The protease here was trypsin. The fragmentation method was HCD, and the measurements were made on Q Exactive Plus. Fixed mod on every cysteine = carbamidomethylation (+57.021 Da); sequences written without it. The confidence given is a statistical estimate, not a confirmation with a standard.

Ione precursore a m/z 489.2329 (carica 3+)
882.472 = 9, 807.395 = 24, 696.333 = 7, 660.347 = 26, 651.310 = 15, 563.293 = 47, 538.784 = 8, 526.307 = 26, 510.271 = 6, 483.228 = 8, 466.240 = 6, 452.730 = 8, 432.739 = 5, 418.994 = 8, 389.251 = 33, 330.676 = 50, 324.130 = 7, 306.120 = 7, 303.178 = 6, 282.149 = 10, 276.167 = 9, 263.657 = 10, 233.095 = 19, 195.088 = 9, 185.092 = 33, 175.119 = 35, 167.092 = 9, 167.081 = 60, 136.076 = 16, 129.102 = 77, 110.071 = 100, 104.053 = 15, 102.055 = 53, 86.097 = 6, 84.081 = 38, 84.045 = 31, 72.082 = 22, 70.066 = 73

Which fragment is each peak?
175.119 [y1], 276.167 [y2], 389.251 [y3], 526.307 [y4], 263.657 [y4++], 882.472 [y7], 510.271 [y8++], 538.784 [y9++], 432.739 [y7-H2O++], 102.055 [a1], 233.095 [a2], 483.228 [precursor-H2O+++], 306.120 [EGH-H2O internal], 324.130 [EGH internal], 72.082 [imm. V], 84.045 [imm. E-H2O], 86.097 [imm. L/I], 104.053 [imm. M], 110.071 [imm. H]

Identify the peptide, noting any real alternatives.
EMEGHEQVHLTR
Certainty: very high
Probably mixed in: ERETYKPPYGAR [z=3] - 303.178 [y3], 466.240 [y4], 563.293 [y5], 660.347 [y6], 807.395 [b6]